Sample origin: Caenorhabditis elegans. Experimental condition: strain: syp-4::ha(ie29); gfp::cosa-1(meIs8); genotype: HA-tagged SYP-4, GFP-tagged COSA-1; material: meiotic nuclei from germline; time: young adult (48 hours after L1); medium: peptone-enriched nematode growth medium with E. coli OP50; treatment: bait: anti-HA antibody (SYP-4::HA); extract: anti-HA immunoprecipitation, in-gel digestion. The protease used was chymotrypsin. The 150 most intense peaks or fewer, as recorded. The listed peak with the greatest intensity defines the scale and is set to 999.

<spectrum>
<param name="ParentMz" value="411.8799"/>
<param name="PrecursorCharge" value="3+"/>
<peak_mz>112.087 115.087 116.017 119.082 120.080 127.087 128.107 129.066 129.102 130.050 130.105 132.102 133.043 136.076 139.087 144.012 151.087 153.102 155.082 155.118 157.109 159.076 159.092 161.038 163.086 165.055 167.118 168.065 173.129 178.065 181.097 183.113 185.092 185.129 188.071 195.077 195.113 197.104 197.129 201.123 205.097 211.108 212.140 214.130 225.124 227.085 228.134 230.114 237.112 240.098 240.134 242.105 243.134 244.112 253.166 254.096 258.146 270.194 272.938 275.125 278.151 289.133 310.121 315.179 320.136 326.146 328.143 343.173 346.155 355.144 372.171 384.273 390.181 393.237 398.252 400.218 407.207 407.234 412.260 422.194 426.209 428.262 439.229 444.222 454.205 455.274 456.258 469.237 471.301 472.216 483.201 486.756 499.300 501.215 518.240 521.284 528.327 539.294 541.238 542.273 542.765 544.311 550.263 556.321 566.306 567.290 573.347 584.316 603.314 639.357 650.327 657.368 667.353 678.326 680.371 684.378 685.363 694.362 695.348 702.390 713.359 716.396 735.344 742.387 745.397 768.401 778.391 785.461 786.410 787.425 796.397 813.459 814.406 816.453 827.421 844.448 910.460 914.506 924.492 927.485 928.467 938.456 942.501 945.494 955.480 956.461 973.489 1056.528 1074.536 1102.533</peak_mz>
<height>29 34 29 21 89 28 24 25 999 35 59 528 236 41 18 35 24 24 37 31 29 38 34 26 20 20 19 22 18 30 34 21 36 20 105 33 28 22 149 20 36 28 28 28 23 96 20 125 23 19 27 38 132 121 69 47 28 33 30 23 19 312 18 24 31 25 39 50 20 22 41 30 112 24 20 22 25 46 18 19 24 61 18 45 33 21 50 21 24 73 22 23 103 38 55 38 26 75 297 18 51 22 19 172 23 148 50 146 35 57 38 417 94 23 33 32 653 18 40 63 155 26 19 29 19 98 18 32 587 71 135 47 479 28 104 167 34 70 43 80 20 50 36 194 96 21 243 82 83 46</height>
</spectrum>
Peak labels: y1 +L = 132.102, y5 = 603.314, y6 +I = 716.396, y8 +TQ = 945.494, b2 +C[+57.0215]K = 289.133, b3 +T = 390.181, b4 +Q = 518.240, b6 +IR = 787.425, b7 +G = 844.448, b8 +E = 973.489, b9 +E = 1102.533, y2-H2O = 243.134, y8-H2O = 927.485, y8-NH3 = 928.467, b3-H2O = 372.171, b4-NH3 = 501.215, b7-NH3 = 827.421, b8-H2O = 955.480, b8-NH3 = 956.461, b9-H2O++ = 542.765, a1 = 133.043, a7 = 816.453, a9 = 1074.536, internal RGE = 343.173, internal QIR = 398.252, internal QIRG = 455.274, internal IRGE = 456.258, internal RGEE = 472.216, internal TQIR = 499.300, Imm-R-NH3 = 112.087
Candidate peptides:
#1 C[+57.0215]KTQIRGEEL, probability 99%
Molecular formula: C50H88N16O18S | Monoisotopic mass: 1232.6183 Da | Explained intensity: 27% | Source protein: Vitellogenin-6 (vit-6, P18948) | Organism: Caenorhabditis elegans | Neutral mass: 1232.618 Da | Order taken from the database: C1-K2